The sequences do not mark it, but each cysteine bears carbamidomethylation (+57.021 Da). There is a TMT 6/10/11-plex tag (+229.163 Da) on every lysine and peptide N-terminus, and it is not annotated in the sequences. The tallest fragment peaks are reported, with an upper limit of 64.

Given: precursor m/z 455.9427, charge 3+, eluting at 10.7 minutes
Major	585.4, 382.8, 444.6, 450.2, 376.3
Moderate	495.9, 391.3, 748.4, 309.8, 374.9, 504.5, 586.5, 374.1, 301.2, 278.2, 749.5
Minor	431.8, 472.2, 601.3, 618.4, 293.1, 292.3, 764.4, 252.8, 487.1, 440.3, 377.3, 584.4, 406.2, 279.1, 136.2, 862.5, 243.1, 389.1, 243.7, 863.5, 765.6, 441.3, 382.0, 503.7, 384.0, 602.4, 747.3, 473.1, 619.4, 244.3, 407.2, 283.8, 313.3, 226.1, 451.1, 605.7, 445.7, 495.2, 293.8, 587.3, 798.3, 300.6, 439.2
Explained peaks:
376.3,y1
252.8,y2++
618.4,y3
309.8,y3++
391.3,y4++
504.5,y6++
472.2,b2
585.4,b3
748.4,b4
374.9,b4++
862.5,b5
431.8,b5++
495.9,b6++
601.3,y3-NH3
764.4,y4-NH3
450.2,prec-H2O+++
136.2,Imm-Y
377.3,y1 M+1
473.1,b2 M+1
586.5,b3 M+1
602.4,y3-NH3 M+1
619.4,y3 M+1
749.5,b4 M+1
765.6,y4-NH3 M+1
863.5,b5 M+1
Suggested sequence: ELIYNQK
How sure: 0.99
Competing matches: nothing close
Modified residues: only the fixed ones; Formula: C57[13C]8H106N12[15N]2O17; Calculated monoisotopic mass: 1364.8069 Da; Precursor mass error: -0.5 ppm; Explained intensity: 64%; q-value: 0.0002; Precursor neutral mass: 1364.806 Da

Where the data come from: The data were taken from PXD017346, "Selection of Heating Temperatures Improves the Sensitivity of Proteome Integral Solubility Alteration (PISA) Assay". The sample comes from Homo sapiens. Sample details: material: cell line lysate. Proteins were digested with trypsin. Fragmentation by CID; spectra measured on Orbitrap Fusion. Fragments were measured at unit resolution, so match them within 0.5 m/z.